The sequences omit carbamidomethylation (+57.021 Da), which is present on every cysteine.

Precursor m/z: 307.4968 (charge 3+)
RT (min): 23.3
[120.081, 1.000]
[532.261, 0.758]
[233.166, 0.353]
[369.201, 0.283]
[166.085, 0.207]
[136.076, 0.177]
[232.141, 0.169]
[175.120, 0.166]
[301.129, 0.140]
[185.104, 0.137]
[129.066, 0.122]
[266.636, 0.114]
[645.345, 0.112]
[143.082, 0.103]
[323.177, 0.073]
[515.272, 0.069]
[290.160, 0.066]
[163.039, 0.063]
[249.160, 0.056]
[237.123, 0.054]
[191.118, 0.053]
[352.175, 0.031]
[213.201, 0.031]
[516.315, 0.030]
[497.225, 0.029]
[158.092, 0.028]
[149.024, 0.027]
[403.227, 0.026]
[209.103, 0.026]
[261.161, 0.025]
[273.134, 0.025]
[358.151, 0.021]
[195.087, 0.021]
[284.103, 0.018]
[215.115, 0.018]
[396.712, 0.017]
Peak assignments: 175.12 is y1 +R, 232.14 is y2 +G, 369.20 is y3 +H, 185.10 is y3^2, 532.26 is y4 +Y, 266.64 is y4^2, 645.35 is y5 +I, 323.18 is y5^2, 396.71 is y6^2 +F, 129.07 is b2 +GA, 158.09 is y1-17, 215.12 is y2-17, 352.18 is y3-17, 195.09 is internal HG, 233.17 is internal FI-28, 261.16 is internal FI, 273.13 is internal YH-28, 301.13 is internal YH, 358.15 is internal YHG, 120.08 is Imm-F, 136.08 is Imm-Y
Candidates:
- GAFIYHGR | firm
Intensity explained: 82% | Bonds covered: 6 of 7 | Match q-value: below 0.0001 | From protein: Large ribosomal subunit protein uL18 (rplR, Q57CS4) | Residues: 98-105 | Organism: Brucella abortus

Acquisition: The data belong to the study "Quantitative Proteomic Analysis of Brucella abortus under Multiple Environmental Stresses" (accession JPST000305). The sample analysed here came from Brucella abortus. Sample details: strain: 104-M; material: cells. Digestion enzyme: trypsin. Run on Q Exactive.